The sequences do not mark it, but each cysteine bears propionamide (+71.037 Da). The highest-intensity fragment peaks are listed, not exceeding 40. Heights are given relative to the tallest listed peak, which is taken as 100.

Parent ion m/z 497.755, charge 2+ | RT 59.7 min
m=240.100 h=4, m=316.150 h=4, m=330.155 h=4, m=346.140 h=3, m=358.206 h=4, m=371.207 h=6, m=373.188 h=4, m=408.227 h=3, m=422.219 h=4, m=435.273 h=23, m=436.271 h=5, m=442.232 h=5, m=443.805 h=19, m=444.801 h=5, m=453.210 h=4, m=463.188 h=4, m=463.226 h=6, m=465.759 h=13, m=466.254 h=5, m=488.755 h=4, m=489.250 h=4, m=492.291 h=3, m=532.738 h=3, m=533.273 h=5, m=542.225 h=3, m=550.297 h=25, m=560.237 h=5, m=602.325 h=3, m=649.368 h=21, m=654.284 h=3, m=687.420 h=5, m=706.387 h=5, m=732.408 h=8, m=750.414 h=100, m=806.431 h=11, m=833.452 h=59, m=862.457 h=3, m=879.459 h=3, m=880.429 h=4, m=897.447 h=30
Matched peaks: 435.273 y3, 550.297 y4, 649.368 y5, 750.414 y6, 897.447 y7, 346.140 b3, 560.237 b5, 533.273 y4-17, 732.408 y6-18, 833.452 y7-64, 880.429 y7-17, 542.225 b5-18, 316.150 internal-TVD, 463.188 internal-M[Oxidation]TVD
Call: PM[Oxidation]TVDFIR
Confidence: 99%
Elemental formula: C44H71N11O13S | Calculated monoisotopic mass: 993.4954 Da | Matched intensity: 68% | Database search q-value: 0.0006 | Protein match: Hypoxanthine-guanine phosphoribosyltransferase (HPRT1, P00492) | Residues the ladder does not order: F6-R8

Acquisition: Sampled organism(s): Homo sapiens. The sample: material: cerebral cortex; clinical group: chronic traumatic encephalopathy; extract: sarkosyl-insoluble fraction. Digestion of the proteins employed trypsin. Acquisition instrument: timsTOF Pro.